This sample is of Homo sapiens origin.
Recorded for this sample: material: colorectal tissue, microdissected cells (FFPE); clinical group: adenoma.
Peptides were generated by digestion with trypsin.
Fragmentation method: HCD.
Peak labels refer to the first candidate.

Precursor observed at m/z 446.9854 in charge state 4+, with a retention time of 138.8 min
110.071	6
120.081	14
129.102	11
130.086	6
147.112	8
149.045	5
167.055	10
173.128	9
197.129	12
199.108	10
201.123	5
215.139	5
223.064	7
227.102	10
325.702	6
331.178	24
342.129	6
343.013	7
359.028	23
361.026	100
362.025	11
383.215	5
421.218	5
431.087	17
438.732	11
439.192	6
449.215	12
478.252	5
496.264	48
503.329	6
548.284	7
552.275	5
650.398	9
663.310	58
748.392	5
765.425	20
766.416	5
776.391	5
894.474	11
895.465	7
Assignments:
y1 147.11
y4 503.33
y5 650.40
y5^2 325.70
y6 765.43
y6^2 383.22
y7 894.47
y8^2 496.26
y8^3 331.18
b13^2 776.39
y1-18 129.10
y1-17 130.09
y6-17 748.39
y7-18^2 438.73
b4-18 449.22
b5-18 548.28
b6-18 663.31
a2 215.14
LS-28 internal 173.13
PE-28 internal 199.11
LS internal 201.12
PE internal 227.10
PED internal 342.13
SHVD internal 439.19
immonium H 110.07
immonium F 120.08
Ranked matches:
- ELSHVDLPEDFLRSK (confidence 99%)
Mods: none
Chemical formula: C79H125N21O26
Cleavages seen: 7 of 14
From protein: Protein PRR14L (PRR14L, Q5THK1)
Protein positions: 168-182
Measured neutral mass: 1783.912 Da
Stretches of unproven order: E1-L7, L12-R13